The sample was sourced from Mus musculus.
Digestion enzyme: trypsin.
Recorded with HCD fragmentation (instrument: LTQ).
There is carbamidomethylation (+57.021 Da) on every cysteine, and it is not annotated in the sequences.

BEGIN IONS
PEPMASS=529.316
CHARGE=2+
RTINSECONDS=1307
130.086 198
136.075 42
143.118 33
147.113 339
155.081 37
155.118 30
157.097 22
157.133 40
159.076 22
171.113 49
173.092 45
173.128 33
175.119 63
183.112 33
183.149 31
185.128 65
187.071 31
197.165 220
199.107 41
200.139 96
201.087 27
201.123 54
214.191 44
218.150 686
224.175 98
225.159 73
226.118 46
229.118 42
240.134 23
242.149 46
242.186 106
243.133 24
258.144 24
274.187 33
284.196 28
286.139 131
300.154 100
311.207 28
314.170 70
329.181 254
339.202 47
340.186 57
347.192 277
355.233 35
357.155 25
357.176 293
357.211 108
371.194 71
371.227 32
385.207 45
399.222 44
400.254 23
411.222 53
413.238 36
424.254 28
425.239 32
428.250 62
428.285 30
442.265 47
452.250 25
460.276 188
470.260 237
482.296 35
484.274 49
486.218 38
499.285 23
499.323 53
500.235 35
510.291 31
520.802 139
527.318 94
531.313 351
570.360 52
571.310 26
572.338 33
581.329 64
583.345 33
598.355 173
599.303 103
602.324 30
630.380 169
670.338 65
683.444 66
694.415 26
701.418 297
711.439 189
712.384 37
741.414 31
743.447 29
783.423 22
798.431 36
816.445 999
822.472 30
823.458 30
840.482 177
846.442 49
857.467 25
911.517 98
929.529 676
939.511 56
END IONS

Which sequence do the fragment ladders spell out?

With m/z 529.316 and charge 2+, the precursor has a neutral mass of 1056.617 Da.

Start at 19.018 (water plus a proton) and follow the y series from the C-terminus:
y1 147.113: +128.095 = K
y2 218.150: +71.037 = A
y3 347.192: +129.042 = E
y4 460.276: +113.084 = L/I
y5 531.313: +71.037 = A
y6 630.380: +99.067 = V
y7 701.418: +71.038 = A
y8 816.445: +115.027 = D
y9 929.529: +113.084 = L/I
From the final y ion to the whole peptide (MH+): 128.10 = K

From the N-terminus, the b series, with one proton (1.007) as its origin:
b2 242.186: +241.179 = possibly K + L/I
b3 357.211: +115.025 = D
b4 428.250: +71.039 = A
b5 527.318: +99.068 = V
b6 598.355: +71.037 = A
b7 711.439: +113.084 = L/I
b8 840.482: +129.043 = E
b9 911.517: +71.035 = A
From: last b ion; to: whole peptide (MH+ - H2O); difference: 128.10 = K

The peptide that matches is KLDAVAIEAK, with a calculated mass of 1056.618 Da. The masses do not tell L from I, so that choice is not read from the ladders.

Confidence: confident, 99%
Assigned peaks: y1-NH3 at 130.09, internal AV-CO at 143.12, y1 at 147.11, internal AI-CO at 157.13, internal DA-CO at 159.08, internal AV at 171.11, internal EA-CO at 173.09, internal AI at 185.13, internal DA at 187.07, y2-H2O at 200.14, internal EA at 201.09, y2-NH3 at 201.12, a2 at 214.19, y2 at 218.15, b2-H2O at 224.18, b2-NH3 at 225.16, internal LD at 229.12, internal AVA at 242.15, b2 at 242.19, internal IE at 243.13, internal VAI at 284.20, internal DAV at 286.14, internal LDA at 300.15, internal AIE at 314.17, y3-H2O at 329.18, b3-H2O at 339.20, b3-NH3 at 340.19, y3 at 347.19, internal AVAI at 355.23, internal DAVA at 357.18, b3 at 357.21, internal AIEA at 385.21, internal LDAV at 399.22, a4 at 400.25, b4-NH3 at 411.22, internal VAIE at 413.24, b4 at 428.25, y4-H2O at 442.27, y4 at 460.28, a5 at 499.32, b5-NH3 at 510.29, precursor-NH3++ at 520.80, b5 at 527.32, y5 at 531.31, a6 at 570.36, b6-NH3 at 581.33, b6 at 598.36, y6 at 630.38, a7 at 683.44, b7-NH3 at 694.42, y7 at 701.42, b7 at 711.44, y8-H2O at 798.43, y8 at 816.45, b8-H2O at 822.47, b8-NH3 at 823.46, b8 at 840.48, b9 at 911.52, y9 at 929.53